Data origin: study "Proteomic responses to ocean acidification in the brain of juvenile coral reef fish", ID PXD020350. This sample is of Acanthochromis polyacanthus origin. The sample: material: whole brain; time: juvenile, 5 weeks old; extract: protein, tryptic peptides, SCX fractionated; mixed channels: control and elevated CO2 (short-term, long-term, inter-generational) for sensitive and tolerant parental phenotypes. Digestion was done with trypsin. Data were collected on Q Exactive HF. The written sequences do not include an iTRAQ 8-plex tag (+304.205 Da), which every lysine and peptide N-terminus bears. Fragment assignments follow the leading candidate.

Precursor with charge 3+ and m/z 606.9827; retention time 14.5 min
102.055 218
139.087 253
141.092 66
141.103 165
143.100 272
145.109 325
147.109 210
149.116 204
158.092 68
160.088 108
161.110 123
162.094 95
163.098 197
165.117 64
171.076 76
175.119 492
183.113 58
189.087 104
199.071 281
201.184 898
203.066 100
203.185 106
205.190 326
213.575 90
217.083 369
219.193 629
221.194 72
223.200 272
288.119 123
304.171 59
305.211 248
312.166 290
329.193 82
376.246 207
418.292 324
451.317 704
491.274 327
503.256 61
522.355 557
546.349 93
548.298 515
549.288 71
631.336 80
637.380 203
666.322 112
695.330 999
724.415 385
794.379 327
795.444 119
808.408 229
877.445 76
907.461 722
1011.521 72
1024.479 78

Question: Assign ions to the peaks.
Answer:
451.317 y1
522.355 y2
637.380 y3
724.415 y4
795.444 y5
1011.521 y7
376.246 b1
491.274 b2
548.298 b3
695.330 b4
808.408 b5
1024.479 b7
907.461 y6-17
631.336 b4-64
877.445 b6-18
288.119 SEA internal
102.055 Imm-E
305.211 intact tag

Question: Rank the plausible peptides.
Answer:
  ADGM[+15.9949]ISEASDAK (0.99)